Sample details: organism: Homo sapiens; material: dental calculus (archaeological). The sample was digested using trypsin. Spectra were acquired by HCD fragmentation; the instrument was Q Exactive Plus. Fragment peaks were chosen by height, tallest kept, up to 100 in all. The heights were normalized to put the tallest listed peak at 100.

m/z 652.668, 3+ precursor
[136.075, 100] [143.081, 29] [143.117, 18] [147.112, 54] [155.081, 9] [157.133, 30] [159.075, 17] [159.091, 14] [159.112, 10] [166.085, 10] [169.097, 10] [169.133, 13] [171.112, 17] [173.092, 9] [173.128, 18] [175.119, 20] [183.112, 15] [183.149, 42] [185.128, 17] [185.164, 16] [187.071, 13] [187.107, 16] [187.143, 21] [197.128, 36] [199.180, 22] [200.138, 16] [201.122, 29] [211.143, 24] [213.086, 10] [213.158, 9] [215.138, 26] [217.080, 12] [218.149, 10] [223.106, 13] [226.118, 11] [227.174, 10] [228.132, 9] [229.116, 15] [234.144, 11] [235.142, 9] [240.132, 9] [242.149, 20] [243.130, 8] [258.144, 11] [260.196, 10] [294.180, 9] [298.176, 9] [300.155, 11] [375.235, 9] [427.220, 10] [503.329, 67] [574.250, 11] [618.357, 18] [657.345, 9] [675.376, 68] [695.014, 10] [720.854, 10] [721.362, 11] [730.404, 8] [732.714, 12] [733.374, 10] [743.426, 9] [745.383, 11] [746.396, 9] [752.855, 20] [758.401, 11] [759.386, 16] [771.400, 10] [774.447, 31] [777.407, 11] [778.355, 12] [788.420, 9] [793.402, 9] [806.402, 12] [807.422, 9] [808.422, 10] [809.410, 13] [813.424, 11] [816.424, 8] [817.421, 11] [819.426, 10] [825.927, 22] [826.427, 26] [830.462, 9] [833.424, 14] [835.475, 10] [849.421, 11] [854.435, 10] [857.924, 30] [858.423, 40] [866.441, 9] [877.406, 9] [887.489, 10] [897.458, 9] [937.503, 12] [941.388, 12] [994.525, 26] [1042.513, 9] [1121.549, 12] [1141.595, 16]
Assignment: AAVPLSEM[Oxidation]FGYVGDLRSK
Estimated confidence: 99%
Mods: oxidation on M8 | Molecular formula: C87H138N22O27S | Calculated monoisotopic mass: 1954.9822 Da | Intensity explained: 38% | Bonds covered: 12 of 17 | Measured neutral mass: 1954.982 Da
Fragment annotation: 147.11 -> y(1); 234.14 -> y(2); 503.33 -> y(4); 618.36 -> y(5); 675.38 -> y(6); 774.45 -> y(7); 937.50 -> y(8); 994.53 -> y(9); 1141.60 -> y(10); 752.86 -> y(13)^2+; 857.92 -> y(15)^2+; 143.08 -> b(2); 242.15 -> b(3); 720.85 -> y(13)-CH4SO^2+; 825.93 -> y(15)-CH4SO^2+; 298.18 -> internal PLS; 427.22 -> internal PLSE; 574.25 -> internal PLSEM[Oxidation]; 136.08 -> immonium Y; 826.43 -> y(15)-CH4SO^2+ M+1; 858.42 -> y(15)^2+ M+1